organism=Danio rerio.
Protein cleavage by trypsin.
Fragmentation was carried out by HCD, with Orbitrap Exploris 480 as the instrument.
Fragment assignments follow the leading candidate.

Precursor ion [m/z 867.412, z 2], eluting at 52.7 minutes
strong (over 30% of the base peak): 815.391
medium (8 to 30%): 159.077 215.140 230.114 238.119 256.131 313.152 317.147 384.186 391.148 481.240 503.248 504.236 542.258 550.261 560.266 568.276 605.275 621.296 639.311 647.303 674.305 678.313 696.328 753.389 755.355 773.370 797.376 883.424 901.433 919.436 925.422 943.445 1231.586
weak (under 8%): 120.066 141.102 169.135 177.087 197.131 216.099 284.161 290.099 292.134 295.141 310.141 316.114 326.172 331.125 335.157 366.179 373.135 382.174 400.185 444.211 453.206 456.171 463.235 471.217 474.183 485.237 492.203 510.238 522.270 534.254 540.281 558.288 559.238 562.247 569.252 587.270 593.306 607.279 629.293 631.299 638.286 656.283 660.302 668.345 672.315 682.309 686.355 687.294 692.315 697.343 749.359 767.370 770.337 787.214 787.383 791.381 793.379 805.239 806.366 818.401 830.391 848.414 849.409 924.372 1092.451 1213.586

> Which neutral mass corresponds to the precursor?
The calculation (m/z − 1.00728) × 2 returns 1732.809 Da.

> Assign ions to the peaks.
* 120.066 = y1 +T
* 177.087 = y2 +G
* 335.157 = y4 +SA
* 503.248 = y6 +PA
* 560.266 = y7 +G
* 647.303 = y8 +S
* 815.391 = y10 +PA
* 943.445 = y12 +GA
* 215.140 = b2 +LT
* 504.236 = b5 +SSD
* 605.275 = b6 +T
* 692.315 = b7 +S
* 791.381 = b8 +V
* 848.414 = b9 +G
* 919.436 = b10 +A
* 1231.586 = b14
* 159.077 = y2-H2O
* 230.114 = y3-H2O
* 317.147 = y4-H2O
* 485.237 = y6-H2O
* 542.258 = y7-H2O
* 629.293 = y8-H2O
* 797.376 = y10-H2O
* 197.131 = b2-H2O
* 284.161 = b3-H2O
* 587.270 = b6-H2O
* 674.305 = b7-H2O
* 773.370 = b8-H2O
* 830.391 = b9-H2O
* 901.433 = b10-H2O
* 1213.586 = b14-H2O
* 216.099 = internal-ASG
* 238.119 = internal-PAS-H2O
* 256.131 = internal-PAS
* 290.099 = internal-SSD
* 313.152 = internal-PASG
* 384.186 = internal-PASAG
* 391.148 = internal-TSSD
* 481.240 = internal-PASGPA

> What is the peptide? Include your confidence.
LTSSDTSVGAPASGPASAGT (0.99)

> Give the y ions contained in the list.
y1, y2, y4, y6, y7, y8, y10 and y12.